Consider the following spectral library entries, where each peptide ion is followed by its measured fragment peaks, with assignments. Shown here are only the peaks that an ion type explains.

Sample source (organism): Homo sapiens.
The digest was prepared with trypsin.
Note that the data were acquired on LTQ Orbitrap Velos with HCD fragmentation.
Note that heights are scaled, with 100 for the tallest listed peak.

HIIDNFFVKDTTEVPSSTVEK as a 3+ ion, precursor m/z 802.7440
102.055[28] = imm E, 110.071[71] = imm H, 120.081[73] = imm F, 129.102[97] = y(1)-H2O,
130.086[14] = y(1)-NH3, 147.112[23] = y(1), 223.154[100] = a(2), 240.133[20] = b(4)(2+),
251.149[60] = b(2), 258.145[24] = y(2)-H2O, 276.154[16] = y(2), 409.184[13] = internal NFF,
490.229[18] = internal IDNF, 740.365[27] = b(6), 747.384[80] = y(7), 846.452[27] = y(8),
887.436[19] = b(7), 986.504[45] = b(8), 1076.540[21] = y(10), 1292.621[23] = y(12)
Probability: 99%

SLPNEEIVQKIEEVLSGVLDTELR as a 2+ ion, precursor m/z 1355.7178
173.127[10] = a(2), 175.118[37] = y(1), 201.122[6] = b(2), 212.102[28] = internal PN,
228.133[7] = internal VQ, 257.159[6] = internal QK, 288.201[41] = y(2), 341.143[57] = internal PNE,
417.243[9] = y(3), 470.185[90] = internal PNEE, 518.290[100] = y(4), 523.248[12] = b(5)-H2O,
541.259[7] = b(5), 583.268[56] = internal PNEEI, 633.315[27] = y(5), 652.290[40] = b(6)-H2O,
670.300[27] = b(6), 682.336[32] = internal PNEEIV, 746.399[36] = y(6), 755.389[8] = b(13)(2+),
765.372[27] = b(7)-H2O, 783.384[22] = b(7), 845.468[11] = y(7), 864.441[17] = b(8)-H2O,
882.448[14] = b(8), 902.487[43] = y(8), 989.520[68] = y(9), 1010.508[11] = b(9),
1085.597[7] = y(19)(2+), 1102.603[62] = y(10), 1138.609[9] = b(10), 1201.669[35] = y(11),
1233.672[7] = b(11)-H2O, 1247.156[15] = y(22)-NH3(2+), 1251.682[28] = b(11), 1255.663[60] = y(22)(2+),
1330.715[31] = y(12), 1346.711[6] = precursor-H2O(2+), 1347.214[23] = precursor-NH3(2+), 1380.727[13] = b(12),
1459.753[67] = y(13), 1509.774[9] = b(13), 1572.836[71] = y(14), 1608.841[12] = b(14),
1700.931[41] = y(15), 1811.972[14] = y(16)-NH3, 1828.987[34] = y(16), 1928.057[30] = y(17),
2041.150[8] = y(18)
Probability: 90%